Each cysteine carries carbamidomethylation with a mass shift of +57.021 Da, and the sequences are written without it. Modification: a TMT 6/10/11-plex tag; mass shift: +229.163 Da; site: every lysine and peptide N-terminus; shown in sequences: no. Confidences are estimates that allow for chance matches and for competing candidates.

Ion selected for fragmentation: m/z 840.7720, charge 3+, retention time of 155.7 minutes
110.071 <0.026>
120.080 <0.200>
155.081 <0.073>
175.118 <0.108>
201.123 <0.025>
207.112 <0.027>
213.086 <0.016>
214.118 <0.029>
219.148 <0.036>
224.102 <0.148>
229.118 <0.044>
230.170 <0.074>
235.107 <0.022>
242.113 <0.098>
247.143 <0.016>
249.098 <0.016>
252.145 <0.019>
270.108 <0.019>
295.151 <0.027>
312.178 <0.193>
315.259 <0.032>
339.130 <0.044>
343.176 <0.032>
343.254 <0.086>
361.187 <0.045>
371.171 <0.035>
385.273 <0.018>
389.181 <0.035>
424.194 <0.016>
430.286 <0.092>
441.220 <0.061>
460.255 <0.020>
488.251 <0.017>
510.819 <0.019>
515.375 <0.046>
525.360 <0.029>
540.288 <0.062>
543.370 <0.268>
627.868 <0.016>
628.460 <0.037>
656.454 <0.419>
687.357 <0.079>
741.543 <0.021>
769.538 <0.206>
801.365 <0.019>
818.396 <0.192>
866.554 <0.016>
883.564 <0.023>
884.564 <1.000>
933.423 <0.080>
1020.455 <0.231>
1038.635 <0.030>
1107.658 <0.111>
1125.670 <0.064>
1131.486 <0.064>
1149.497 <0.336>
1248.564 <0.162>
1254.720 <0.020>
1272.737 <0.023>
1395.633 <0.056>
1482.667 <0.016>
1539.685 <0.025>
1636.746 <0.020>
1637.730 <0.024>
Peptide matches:
1. ISLLLDPGSFVESDMFVEHR [99%]
Molecular formula: C111[13C]4H179N26[15N]O34S; Mass error: +0.3 ppm; Matched intensity: 94%; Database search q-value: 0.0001; Protein: Propionyl-CoA carboxylase beta chain, mitochondrial (PCCB, A0ABI7ZH36); Location: 162-181; Organism: Felis catus; Neutral mass: 2519.294 Da; Order taken from the database: none
Identified fragments: 175.12 is y1 | 312.18 is y2 | 441.22 is y3 | 540.29 is y4 | 687.36 is y5 | 818.40 is y6 | 933.42 is y7 | 1020.46 is y8 | 1149.50 is y9 | 1248.56 is y10 | 1395.63 is y11 | 1482.67 is y12 | 1539.69 is y13 | 1636.75 is y14 | 343.25 is b1 | 430.29 is b2 | 543.37 is b3 | 656.45 is b4 | 769.54 is b5 | 884.56 is b6 | 1038.64 is b8 | 1125.67 is b9 | 1272.74 is b10 | 295.15 is y2-NH3 | 424.19 is y3-NH3 | 801.37 is y6-NH3 | 1131.49 is y9-H2O | 525.36 is b3-H2O | 866.55 is b6-H2O | 1107.66 is b9-H2O | 1254.72 is b10-H2O | 315.26 is a1 | 515.38 is a3 | 628.46 is a4 | 741.54 is a5 | 155.08 is internal-PG | 201.12 is internal-SL | 207.11 is internal-SF-CO | 213.09 is internal-DP | 219.15 is internal-FV-CO | 224.10 is internal-PGS-H2O | 229.12 is internal-LD | 235.11 is internal-SF | 242.11 is internal-PGS | 247.14 is internal-FV | 270.11 is internal-DPG | 389.18 is internal-PGSF | 488.25 is internal-PGSFV | 110.07 is immonium H | 120.08 is immonium F | 230.17 is intact tag

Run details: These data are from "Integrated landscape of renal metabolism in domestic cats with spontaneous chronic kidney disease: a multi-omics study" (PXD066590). This sample is of Felis catus origin. Recorded for this sample: material: kidney medulla. Digest: trypsin. Run on Orbitrap Fusion Lumos.